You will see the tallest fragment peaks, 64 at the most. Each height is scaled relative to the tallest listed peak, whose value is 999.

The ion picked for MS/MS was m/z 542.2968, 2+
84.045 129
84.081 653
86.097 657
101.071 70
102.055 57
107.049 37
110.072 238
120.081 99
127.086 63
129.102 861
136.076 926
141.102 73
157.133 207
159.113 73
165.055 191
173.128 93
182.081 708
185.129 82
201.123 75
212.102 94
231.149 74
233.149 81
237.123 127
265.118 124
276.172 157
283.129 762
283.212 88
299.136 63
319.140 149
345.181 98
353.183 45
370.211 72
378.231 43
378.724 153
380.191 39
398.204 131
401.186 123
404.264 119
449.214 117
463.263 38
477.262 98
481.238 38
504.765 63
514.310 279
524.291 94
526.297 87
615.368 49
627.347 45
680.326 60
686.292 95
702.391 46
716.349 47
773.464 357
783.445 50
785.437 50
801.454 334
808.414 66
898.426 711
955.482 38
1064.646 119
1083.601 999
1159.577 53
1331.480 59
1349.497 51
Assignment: KFKPNSVTY
Match confidence: 99%
Modifications: none; Elemental formula: C51H78N12O14; Theoretical neutral mass: 1082.5760 Da; Backbone bonds with an ion: 7 of 8; Protein match: ATP-dependent RNA helicase DHX30 (DHX30, Q7L2E3); Protein positions: 1040-1048; Species: Homo sapiens
Annotation: 182.081 is y1, 283.129 is y2, 680.326 is y6, 808.414 is y7, 955.482 is y8, 276.172 is b2, 404.264 is b3, 615.368 is b5, 702.391 is b6, 801.454 is b7, 265.118 is y2-H2O, 783.445 is b7-H2O, 773.464 is a7, 299.136 is internal PNS, 398.204 is internal PNSV, 84.081 is imm K-NH3, 120.081 is imm F, 136.076 is imm Y

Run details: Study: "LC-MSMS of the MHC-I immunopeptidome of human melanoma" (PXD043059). The origin of the sample is Homo sapiens. Sample details: extract: MHC class I immunoprecipitated peptides. These are peptides measured without any protease digest. Run on orbitrap.